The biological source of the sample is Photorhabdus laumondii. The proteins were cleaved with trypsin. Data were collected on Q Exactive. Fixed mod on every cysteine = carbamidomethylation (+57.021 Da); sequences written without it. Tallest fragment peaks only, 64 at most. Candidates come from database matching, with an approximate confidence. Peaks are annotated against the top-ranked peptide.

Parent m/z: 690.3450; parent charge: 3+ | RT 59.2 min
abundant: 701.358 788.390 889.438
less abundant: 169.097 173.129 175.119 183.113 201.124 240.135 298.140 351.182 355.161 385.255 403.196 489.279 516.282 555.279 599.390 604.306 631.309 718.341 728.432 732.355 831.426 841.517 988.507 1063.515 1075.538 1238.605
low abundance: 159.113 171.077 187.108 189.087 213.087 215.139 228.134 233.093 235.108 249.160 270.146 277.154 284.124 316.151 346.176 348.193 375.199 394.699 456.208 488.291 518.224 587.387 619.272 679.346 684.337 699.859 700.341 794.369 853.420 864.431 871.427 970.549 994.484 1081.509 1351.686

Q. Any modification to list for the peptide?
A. Negative.

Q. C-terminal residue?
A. Arginine, written R.

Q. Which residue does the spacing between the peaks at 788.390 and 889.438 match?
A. Gap: 101.048 | Match: threonine (T) | Residue mass: 101.048

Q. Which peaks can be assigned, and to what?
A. {"175.119": "y1", "489.279": "y4", "604.306": "y5", "701.358": "y6", "351.182": "y6++", "788.390": "y7", "394.699": "y7++", "889.438": "y8", "988.507": "y9", "1075.538": "y10", "1238.605": "y11", "1351.686": "y12", "201.124": "b2", "316.151": "b3", "555.279": "b6", "718.341": "b7", "831.426": "b8", "994.484": "b9", "871.427": "y8-H2O", "183.113": "b2-H2O", "298.140": "b3-H2O", "1063.515": "b10-H2O", "173.129": "a2", "684.337": "parent-H2O+++", "159.113": "internal SV-CO", "169.097": "internal PA", "171.077": "internal TS-H2O", "187.108": "internal SV", "189.087": "internal TS", "213.087": "internal DP", "235.108": "internal AY", "240.135": "internal PAA", "249.160": "internal YL-CO", "277.154": "internal YL", "284.124": "internal DPA", "348.193": "internal AYL", "355.161": "internal DPAA", "403.196": "internal PAAY", "516.282": "internal PAAYL", "679.346": "internal PAAYLY"}

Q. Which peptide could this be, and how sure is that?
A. VTDPAAYLYSVTSPDNSLR (99%)

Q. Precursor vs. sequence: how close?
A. +0.9 ppm, based on a calculated m/z of 690.3444.